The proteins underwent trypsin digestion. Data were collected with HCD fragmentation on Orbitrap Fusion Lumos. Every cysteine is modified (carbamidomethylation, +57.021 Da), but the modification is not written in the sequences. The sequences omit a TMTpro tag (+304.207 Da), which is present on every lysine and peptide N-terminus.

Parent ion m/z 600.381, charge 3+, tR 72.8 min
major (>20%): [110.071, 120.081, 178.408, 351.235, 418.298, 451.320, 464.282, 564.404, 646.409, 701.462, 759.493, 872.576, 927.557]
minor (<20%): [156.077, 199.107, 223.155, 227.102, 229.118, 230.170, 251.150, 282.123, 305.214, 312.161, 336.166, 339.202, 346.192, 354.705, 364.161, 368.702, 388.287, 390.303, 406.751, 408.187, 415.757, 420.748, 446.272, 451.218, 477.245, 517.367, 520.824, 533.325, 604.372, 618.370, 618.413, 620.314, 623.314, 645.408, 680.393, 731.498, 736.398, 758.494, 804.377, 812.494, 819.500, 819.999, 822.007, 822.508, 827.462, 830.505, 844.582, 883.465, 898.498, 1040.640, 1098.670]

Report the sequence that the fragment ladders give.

In neutral form, the 3+ precursor at m/z 600.381 has a mass of 1798.121 Da.

The y ladder begins at 19.018 (water plus a proton) and is read from the C-terminus:
y1 451.320: +432.302 = K(+304.21)
y2 564.404: +113.084 = L/I
y3 701.462: +137.058 = H
y4 830.505: +129.043 = E
y5 927.557: +97.052 = P
y6 1040.640: +113.083 = L/I
Step from the last y ion to MH+: 758.49 = an unassigned stretch

b-ion ladder, read starting at the N-terminus, from a single proton (1.007):
b1 418.298: +417.291 = L/I with the terminal +304.21
b2 517.367: +99.069 = V
b3 646.409: +129.042 = E
b4 759.493: +113.084 = L/I
b5 872.576: +113.083 = L/I
b7 1098.670: +226.094 = a gap (could be E + P, in either order)
End of the b ladder to MH+ - H2O: 682.45 = an unassigned stretch

The matched sequence, IVEILPEHLK, has a theoretical mass of 1798.121 Da. Note that the steps do not separate L from I.

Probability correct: 99%
Fragment assignments: 451.320 -> y1 +K, 564.404 -> y2 +L, 701.462 -> y3 +H, 351.235 -> y3^2, 830.505 -> y4 +E, 415.757 -> y4^2, 927.557 -> y5 +P, 464.282 -> y5^2, 1040.640 -> y6 +L, 520.824 -> y6^2, 418.298 -> b1 +I, 517.367 -> b2 +V, 646.409 -> b3 +E, 759.493 -> b4 +I, 872.576 -> b5 +L, 1098.670 -> b7 +PE, 618.370 -> b8^2 +H, 812.494 -> y4-H2O, 406.751 -> y4-H2O^2, 390.303 -> a1, 618.413 -> a3, 731.498 -> a4, 844.582 -> a5, 199.107 -> int. PE-CO, 223.155 -> int. HL-CO, 227.102 -> int. PE, 229.118 -> int. VE, 251.150 -> int. HL, 364.161 -> int. PEH, 477.245 -> int. LPEH, 110.071 -> imm. H, 305.214 -> tag ion